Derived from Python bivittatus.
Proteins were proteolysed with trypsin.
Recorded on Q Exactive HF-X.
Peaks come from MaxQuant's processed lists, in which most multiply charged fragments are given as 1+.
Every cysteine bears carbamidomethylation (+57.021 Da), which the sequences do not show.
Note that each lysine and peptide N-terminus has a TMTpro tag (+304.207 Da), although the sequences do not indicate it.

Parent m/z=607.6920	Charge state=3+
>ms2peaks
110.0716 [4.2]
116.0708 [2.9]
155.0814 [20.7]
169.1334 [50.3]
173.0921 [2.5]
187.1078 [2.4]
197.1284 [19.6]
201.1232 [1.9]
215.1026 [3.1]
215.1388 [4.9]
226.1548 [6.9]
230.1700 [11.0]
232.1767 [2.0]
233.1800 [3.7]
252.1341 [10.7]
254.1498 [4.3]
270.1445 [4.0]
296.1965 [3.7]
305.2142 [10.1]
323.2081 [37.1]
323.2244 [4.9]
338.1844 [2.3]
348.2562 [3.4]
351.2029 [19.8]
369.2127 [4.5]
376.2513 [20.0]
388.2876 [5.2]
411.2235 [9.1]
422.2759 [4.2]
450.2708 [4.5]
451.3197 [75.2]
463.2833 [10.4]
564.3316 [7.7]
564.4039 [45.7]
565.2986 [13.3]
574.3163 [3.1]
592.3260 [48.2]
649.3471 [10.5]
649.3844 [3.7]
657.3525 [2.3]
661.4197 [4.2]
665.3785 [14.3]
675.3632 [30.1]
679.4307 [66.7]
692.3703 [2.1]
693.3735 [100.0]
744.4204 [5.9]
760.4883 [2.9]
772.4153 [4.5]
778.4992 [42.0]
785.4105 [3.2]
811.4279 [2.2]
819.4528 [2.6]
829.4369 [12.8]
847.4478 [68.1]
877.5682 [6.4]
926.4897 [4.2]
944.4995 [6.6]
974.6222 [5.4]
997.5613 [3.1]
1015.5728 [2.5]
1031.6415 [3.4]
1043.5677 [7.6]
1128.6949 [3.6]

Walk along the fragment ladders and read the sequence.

The 3+ precursor ion, m/z 607.6920, has neutral mass 1820.054 Da.

Stepping through the y ions from the C-terminus, beginning from water plus a proton (19.018):
y1 451.3197: +432.3019 = K(+304.21)
y2 564.4039: +113.0842 = L/I
y3 679.4307: +115.0268 = D
y4 778.4992: +99.0685 = V
y5 877.5682: +99.0690 = V
y6 974.6222: +97.0540 = P
y7 1031.6415: +57.0193 = G
y8 1128.6949: +97.0534 = P
Last y ion to whole peptide (MH+): 692.37 = residues not identified by this step

Here is the b series, read from the N-terminus and starting from a proton (1.007):
b1 376.2513: +375.2440 = A with the terminal +304.21
b2 463.2833: +87.0320 = S
b3 592.3260: +129.0427 = E
b4 693.3735: +101.0475 = T
b6 847.4478: +154.0743 = maybe G + P; order not shown
b7 944.4995: +97.0517 = P
b8 1043.5677: +99.0682 = V

The spectrum matches ASETPGPVVDLK, whose calculated mass is 1820.054 Da. The mass differences alone cannot distinguish L from I.

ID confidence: 0.99
Labelled peaks: internal PG at 155.0814 | internal PV-CO at 169.1334 | internal VD-CO at 187.1078 | internal PV at 197.1284 | internal VD at 215.1026 | internal PGP at 252.1341 | internal GPV at 254.1498 | internal PVV at 296.1965 | whole tag at 305.2142 | a1 at 348.2562 | internal PGPV at 351.2029 | b1 at 376.2513 | internal PVVD at 411.2235 | internal PGPVV at 450.2708 | y1 at 451.3197 | b2 at 463.2833 | a3 at 564.3316 | y2 at 564.4039 | internal PGPVVD at 565.2986 | b3-H2O at 574.3163 | b3 at 592.3260 | y3-H2O at 661.4197 | a4 at 665.3785 | b4-H2O at 675.3632 | y3 at 679.4307 | b4 at 693.3735 | y4-H2O at 760.4883 | b5-H2O at 772.4153 | y4 at 778.4992 | a6 at 819.4528 | b6-H2O at 829.4369 | b6 at 847.4478 | y5 at 877.5682 | b7-H2O at 926.4897 | b7 at 944.4995 | y6 at 974.6222 | a8 at 1015.5728 | y7 at 1031.6415 | b8 at 1043.5677 | y8 at 1128.6949